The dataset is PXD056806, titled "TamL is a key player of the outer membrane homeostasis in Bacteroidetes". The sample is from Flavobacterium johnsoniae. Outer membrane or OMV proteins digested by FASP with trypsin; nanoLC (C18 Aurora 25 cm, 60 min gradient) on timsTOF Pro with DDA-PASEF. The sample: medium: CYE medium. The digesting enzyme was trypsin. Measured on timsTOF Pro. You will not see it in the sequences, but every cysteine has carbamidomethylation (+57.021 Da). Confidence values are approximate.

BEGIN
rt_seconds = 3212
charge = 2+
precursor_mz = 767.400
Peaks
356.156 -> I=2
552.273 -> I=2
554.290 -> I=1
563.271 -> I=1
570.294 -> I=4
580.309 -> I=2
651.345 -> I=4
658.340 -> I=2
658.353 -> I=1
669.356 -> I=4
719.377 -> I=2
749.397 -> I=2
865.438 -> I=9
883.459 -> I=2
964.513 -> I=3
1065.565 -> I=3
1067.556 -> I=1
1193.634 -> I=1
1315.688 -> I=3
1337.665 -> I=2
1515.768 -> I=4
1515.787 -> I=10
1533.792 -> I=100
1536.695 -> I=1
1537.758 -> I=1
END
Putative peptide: PVGSQTVVDANGYVK
Assignment confidence: confident
Backbone bonds with an ion: 7 of 14 | Protein match: Starch-binding associating with outer membrane (SAMN05444388_102377, A0A1M5J402) | Protein positions: 524-538 | Taxon: Flavobacterium johnsoniae | Specificity: one end was not made by the enzyme | Order not fixed by the main ion series: P1-V2, G3-S4, V8-D9, N11-K15
Assignments: 552.273 -> b6-H2O, 570.294 -> b6, 580.309 -> y5, 651.345 -> y6, 669.356 -> b7, 865.438 -> y8, 883.459 -> b9, 964.513 -> y9, 1065.565 -> y10, 1193.634 -> y11, 1337.665 -> y13, 1533.792 -> p